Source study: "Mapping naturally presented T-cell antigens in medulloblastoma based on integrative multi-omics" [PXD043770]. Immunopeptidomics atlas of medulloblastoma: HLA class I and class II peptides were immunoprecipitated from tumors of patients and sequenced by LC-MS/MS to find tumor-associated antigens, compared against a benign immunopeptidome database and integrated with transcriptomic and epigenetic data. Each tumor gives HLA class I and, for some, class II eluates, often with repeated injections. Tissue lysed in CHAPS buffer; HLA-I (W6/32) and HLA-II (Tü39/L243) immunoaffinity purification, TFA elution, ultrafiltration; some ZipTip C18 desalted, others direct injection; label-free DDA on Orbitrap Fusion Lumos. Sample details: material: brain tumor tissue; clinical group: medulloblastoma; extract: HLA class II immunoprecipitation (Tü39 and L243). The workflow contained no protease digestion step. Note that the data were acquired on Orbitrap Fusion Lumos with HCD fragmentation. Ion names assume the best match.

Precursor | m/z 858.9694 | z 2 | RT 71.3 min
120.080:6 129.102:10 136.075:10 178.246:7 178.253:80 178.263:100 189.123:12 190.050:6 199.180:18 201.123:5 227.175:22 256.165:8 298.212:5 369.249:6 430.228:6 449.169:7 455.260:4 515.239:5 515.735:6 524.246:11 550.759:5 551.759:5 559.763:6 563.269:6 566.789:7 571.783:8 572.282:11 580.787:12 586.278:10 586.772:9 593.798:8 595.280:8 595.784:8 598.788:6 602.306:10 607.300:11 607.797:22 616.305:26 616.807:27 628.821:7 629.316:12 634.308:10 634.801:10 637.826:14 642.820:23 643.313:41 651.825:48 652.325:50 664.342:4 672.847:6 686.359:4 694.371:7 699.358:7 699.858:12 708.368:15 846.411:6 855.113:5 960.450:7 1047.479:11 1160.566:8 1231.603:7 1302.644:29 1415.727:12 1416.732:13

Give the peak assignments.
{"y2+": 189.123, "b4+": 455.260, "b7+": 846.411, "b8+": 960.450, "b9+": 1047.479, "b9++": 524.246, "b10+": 1160.566, "b10++": 580.787, "b11+": 1231.603, "b11++": 616.305, "b12+": 1302.644, "b12++": 651.825, "b13+": 1415.727, "b13++": 708.368, "b9-H2O++": 515.239, "b9-NH3++": 515.735, "b10-H2O++": 571.783, "b11-H2O++": 607.300, "b11-NH3++": 607.797, "b12-H2O++": 642.820, "b12-NH3++": 643.313, "b13-H2O++": 699.358, "b13-NH3++": 699.858, "internal IL-CO": 199.180, "internal SI": 201.123, "internal IL": 227.175, "internal IAA": 256.165, "internal AIL": 298.212, "internal IAAI": 369.249, "immonium Y": 136.075, "b10-H2O++ isotope": 572.282, "b11++ isotope": 616.807, "b12++ isotope": 652.325, "b13+ isotope": 1416.732}

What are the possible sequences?
TPQKNNYNSIAAILIG, high

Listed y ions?
y2.

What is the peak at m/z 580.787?
The ion observed at m/z 580.787 is b10++. It represents the first 10 residues (TPQKNNYNSI), charge 2+.

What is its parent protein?
Protein EVI2B (EVI2B, P34910), residues 194 to 209.